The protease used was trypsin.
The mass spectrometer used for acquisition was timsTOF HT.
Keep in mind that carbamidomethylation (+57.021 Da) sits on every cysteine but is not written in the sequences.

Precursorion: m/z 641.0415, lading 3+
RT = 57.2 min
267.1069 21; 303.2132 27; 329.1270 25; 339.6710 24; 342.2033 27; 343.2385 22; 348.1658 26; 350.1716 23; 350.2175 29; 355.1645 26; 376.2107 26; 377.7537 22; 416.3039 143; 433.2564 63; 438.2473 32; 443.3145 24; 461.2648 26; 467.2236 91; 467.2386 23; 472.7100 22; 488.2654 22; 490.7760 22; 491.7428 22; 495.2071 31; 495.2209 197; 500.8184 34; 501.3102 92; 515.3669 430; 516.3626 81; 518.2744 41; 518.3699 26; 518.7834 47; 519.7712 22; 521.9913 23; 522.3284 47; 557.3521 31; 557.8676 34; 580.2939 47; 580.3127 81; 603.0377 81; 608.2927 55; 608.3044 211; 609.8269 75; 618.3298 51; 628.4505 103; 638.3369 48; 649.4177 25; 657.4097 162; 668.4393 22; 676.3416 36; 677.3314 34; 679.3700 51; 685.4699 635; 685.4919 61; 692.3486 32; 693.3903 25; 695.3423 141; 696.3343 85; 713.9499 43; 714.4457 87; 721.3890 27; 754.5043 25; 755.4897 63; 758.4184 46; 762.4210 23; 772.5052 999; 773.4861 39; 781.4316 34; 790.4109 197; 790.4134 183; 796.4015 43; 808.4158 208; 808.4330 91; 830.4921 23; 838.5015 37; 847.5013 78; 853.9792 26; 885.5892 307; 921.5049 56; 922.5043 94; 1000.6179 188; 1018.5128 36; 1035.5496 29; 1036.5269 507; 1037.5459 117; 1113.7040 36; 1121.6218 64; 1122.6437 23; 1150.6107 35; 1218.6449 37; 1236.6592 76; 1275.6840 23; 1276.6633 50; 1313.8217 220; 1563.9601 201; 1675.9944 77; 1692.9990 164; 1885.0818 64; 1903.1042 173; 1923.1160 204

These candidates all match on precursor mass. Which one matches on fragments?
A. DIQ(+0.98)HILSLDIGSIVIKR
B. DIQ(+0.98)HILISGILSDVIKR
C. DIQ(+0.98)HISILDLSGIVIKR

It is C, DIQ(+0.98)HISILDLSGIVIKR. The b and y ion matches total 22 for A, 15 for B and 26 for C.

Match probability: 95%
Peak assignments: 267.1069 (int Q(+0.98)H), 303.2132 (y2), 342.2033 (int ILD), 343.2385 (y6(2+)), 348.1658 (b6(2+)), 377.7537 (y7-H2O(2+)), 416.3039 (y3), 461.2648 (b8(2+)), 467.2236 (a4), 495.2209 (b4), 500.8184 (y9(2+)), 515.3669 (y4), 521.9913 (y14(3+)), 557.3521 (y10(2+)), 580.3127 (a5), 608.3044 (b5), 609.8269 (b11-H2O(2+)), 628.4505 (y5), 638.3369 (b12-H2O(2+)), 657.4097 (y12(2+)), 668.4393 (y6-NH3), 677.3314 (b6-H2O), 685.4699 (y6), 695.3423 (b6), 713.9499 (y13(2+)), 754.5043 (y7-H2O), 755.4897 (y7-NH3), 772.5052 (y7), 773.4861 (y14-H2O(2+)), 790.4109 (b7-H2O), 808.4158 (b7), 838.5015 (y15-NH3(2+)), 885.5892 (y8), 921.5049 (b8), 1000.6179 (y9), 1018.5128 (b9-H2O), 1036.5269 (b9), 1113.7040 (y10), 1218.6449 (b11-H2O), 1236.6592 (b11), 1276.6633 (b12-NH3), 1313.8217 (y12), 1563.9601 (y14), 1675.9944 (y15-NH3), 1692.9990 (y15)